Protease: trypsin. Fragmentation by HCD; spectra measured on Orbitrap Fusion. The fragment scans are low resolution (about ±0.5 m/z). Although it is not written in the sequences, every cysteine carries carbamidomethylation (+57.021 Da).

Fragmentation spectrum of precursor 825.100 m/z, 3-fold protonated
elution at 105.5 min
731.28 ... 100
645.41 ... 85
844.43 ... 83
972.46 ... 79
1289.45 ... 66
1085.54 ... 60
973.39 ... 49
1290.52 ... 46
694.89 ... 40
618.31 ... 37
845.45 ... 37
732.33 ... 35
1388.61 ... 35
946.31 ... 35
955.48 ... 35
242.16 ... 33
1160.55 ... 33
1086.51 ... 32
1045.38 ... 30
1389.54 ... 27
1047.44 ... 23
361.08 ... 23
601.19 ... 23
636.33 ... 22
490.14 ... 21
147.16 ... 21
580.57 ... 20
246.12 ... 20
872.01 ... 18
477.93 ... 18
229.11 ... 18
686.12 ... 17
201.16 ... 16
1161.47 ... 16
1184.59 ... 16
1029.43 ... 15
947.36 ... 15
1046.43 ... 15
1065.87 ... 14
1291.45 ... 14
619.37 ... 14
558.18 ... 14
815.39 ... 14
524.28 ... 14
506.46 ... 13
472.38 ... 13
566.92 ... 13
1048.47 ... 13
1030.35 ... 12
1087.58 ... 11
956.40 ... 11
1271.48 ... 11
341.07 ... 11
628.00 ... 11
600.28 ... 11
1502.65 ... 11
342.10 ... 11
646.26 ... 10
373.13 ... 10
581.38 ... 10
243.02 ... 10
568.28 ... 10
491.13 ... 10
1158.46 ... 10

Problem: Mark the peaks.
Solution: 147.16 y(1) +K; 246.12 y(2) +V; 361.08 y(3) +D; 490.14 y(4) +E; 618.31 y(5) +Q; 731.28 y(6) +L; 844.43 y(7) +I; 972.46 y(8) +Q; 1085.54 y(9) +L; 1184.59 y(10) +V; 1065.87 y(18)²⁺; 1047.44 b(9); 524.28 b(9)²⁺; 1160.55 b(10) +L; 580.57 b(10)²⁺; 1289.45 b(11) +E; 645.41 b(11)²⁺; 1388.61 b(12) +V; 694.89 b(12)²⁺; 815.39 b(14)²⁺ +LQ; 872.01 b(15)²⁺ +I; 600.28 y(5)-H2O; 601.19 y(5)-NH3; 955.48 y(8)-NH3; 1029.43 b(9)-H2O; 1271.48 b(11)-H2O; 636.33 b(11)-H2O²⁺; 229.11 b(2) or y(2)-NH3; 619.37 y(5) iso1; 732.33 y(6) iso1; 845.45 y(7) iso1; 956.40 y(8)-NH3 iso1; 973.39 y(8) iso1; 1048.47 b(9) iso1; 1086.51 y(9) iso1; 1161.47 b(10) iso1; 1290.52 b(11) iso1; 1389.54 b(12) iso1

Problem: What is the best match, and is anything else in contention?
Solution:
1. EVDPREFSSLEVLQILQEDVK (0.99)

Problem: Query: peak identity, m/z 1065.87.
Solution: mz=1065.87; ion=y(18)²⁺; description=the last 18 residues (PREFSSLEVLQILQEDVK), charge 2+